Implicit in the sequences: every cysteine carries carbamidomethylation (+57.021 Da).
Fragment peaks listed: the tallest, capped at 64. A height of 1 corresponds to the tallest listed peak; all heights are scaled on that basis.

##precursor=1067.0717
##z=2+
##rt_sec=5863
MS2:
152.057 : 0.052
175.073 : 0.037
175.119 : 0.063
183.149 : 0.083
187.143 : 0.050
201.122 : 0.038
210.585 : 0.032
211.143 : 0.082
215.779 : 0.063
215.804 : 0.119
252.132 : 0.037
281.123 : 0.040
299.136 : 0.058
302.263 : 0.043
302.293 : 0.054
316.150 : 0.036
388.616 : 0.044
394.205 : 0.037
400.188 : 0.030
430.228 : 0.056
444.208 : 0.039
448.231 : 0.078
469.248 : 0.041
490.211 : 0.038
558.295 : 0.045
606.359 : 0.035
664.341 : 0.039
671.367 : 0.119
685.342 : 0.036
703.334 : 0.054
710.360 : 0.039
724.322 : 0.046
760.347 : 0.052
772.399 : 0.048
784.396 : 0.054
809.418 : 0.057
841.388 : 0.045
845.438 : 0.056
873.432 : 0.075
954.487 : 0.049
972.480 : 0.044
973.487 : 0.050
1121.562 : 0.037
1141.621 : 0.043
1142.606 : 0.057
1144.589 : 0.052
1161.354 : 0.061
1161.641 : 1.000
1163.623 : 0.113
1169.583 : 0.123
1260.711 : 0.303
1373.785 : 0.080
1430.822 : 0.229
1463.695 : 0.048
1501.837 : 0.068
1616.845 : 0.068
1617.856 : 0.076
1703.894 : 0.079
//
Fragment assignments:
ion	m/z
y1	175.119
y3	448.231
y5	710.360
y6	809.418
y10	1161.641
y11	1260.711
y12	1373.785
y13	1430.822
y14	1501.837
y16	1703.894
b5	430.228
b8	703.334
b9	760.347
b10	873.432
b11	972.480
b4-18	299.136
b11-18	954.487
a10	845.438
internal SS	175.073
internal SL	201.122
internal LSD	316.150
b11 13C	973.487
Putative peptide: AASSLSDAGLVPAALVYVSWR (prob. 0.99)
Modifications: none
Calculated mass: 2132.1266 Da
Mass error: +1.1 ppm
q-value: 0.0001
Protein: PUB domain-containing protein (Esi_0245_0033, D7FT67)
Neutral mass: 2132.129 Da

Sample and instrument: Sample origin: Ectocarpus siliculosus. Conditions of this sample: strain: Ec32; material: histones from isolated nuclei; extract: acid-extracted histones, SDS-PAGE gel band, protease digest. Proteins were digested with trypsin. Fragmentation was carried out by HCD, with Q Exactive HF-X as the instrument.